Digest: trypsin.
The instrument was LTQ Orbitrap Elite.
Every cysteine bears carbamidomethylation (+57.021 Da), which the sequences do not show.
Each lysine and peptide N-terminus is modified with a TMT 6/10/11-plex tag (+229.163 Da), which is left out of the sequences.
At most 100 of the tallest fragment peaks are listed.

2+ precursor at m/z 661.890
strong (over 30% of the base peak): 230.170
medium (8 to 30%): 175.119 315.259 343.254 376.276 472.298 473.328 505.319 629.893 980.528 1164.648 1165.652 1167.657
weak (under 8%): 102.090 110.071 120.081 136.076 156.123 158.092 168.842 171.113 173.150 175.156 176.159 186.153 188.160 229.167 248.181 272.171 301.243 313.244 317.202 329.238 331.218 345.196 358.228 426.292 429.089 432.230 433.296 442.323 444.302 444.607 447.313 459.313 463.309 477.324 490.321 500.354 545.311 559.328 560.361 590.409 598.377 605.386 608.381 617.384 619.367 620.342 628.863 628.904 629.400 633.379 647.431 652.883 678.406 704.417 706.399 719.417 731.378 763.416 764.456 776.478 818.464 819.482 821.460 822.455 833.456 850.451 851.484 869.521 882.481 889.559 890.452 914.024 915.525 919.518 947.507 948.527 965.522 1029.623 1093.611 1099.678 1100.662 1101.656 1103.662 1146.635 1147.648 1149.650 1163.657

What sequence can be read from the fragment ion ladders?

The neutral mass is 1321.765 Da for the 2+ precursor at m/z 661.890.

y ions read from the C-terminal end; the starting point is water plus a proton (19.018):
y1 376.276: +357.258 = K(+229.16)
y2 473.328: +97.052 = P
y3 560.361: +87.033 = S
y4 617.384: +57.023 = G
y5 764.456: +147.072 = F
y6 851.484: +87.028 = S
y7 980.528: +129.044 = E
Last y ion to whole peptide (MH+): 342.24 = L/I with the terminal +229.16

Here is the b series, read from the N-terminus and starting from a proton (1.007):
b1 343.254: +342.247 = L/I with the terminal +229.16
b2 472.298: +129.044 = E
b3 559.328: +87.030 = S
b4 706.399: +147.071 = F
b5 763.416: +57.017 = G
b6 850.451: +87.035 = S
b7 947.507: +97.056 = P
Spacing between the final b ion and MH+ minus water: 357.26 = K(+229.16)

Sequence matched: IESFGSPK (theoretical mass 1321.765 Da). The masses do not tell L from I, so that choice is not read from the ladders.

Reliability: very high
Matched peaks: 376.276 y1, 473.328 y2, 560.361 y3, 617.384 y4, 764.456 y5, 851.484 y6, 980.528 y7, 343.254 b1, 472.298 b2, 559.328 b3, 706.399 b4, 763.416 b5, 850.451 b6, 947.507 b7, 315.259 a1, 444.302 a2, 678.406 a4, 822.455 a6, 652.883 prec-H2O++, 120.081 imm(F), 230.170 cleaved tag